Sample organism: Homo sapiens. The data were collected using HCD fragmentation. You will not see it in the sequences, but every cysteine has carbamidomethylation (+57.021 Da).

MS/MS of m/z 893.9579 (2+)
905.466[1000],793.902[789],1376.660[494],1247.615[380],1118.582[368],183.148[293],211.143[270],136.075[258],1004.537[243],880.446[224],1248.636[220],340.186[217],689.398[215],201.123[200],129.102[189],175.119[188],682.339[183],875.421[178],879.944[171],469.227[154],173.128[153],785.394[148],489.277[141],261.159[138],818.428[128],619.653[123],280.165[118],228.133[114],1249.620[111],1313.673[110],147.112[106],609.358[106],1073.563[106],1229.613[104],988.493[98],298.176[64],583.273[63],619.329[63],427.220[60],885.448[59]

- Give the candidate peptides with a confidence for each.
  ISPLEENVSESLNSLR
Assignment confidence: very strong, 99%
Next best: n/a

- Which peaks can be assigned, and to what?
  173.128 (a2) | 175.119 (y1) | 183.148 (PL-CO internal) | 201.123 (b2) | 211.143 (PL internal) | 228.133 (LN internal) | 280.165 (b3-H2O) | 298.176 (b3) | 340.186 (PLE internal) | 427.220 (SPLE internal) | 469.227 (PLEE internal) | 489.277 (y4) | 583.273 (PLEEN internal) | 682.339 (PLEENV internal) | 689.398 (y6) | 785.394 (y14-NH3 2+) | 793.902 (y14 2+) | 818.428 (y7) | 885.448 (precursor-NH3 2+) | 905.466 (y8) | 1004.537 (y9) | 1118.582 (y10) | 1229.613 (y11-H2O) | 1247.615 (y11) | 1376.660 (y12)

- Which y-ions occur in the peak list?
  y1, y4, y6, y7, y8, y9, y10, y11, y12 and y14.

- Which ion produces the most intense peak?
  m/z 905.466 is y8: the last 8 residues (SESLNSLR), charge 1+.

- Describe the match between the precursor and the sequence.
  Since the calculated m/z is 893.9627, the error works out to -5.4 ppm.

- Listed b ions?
  b2 and b3.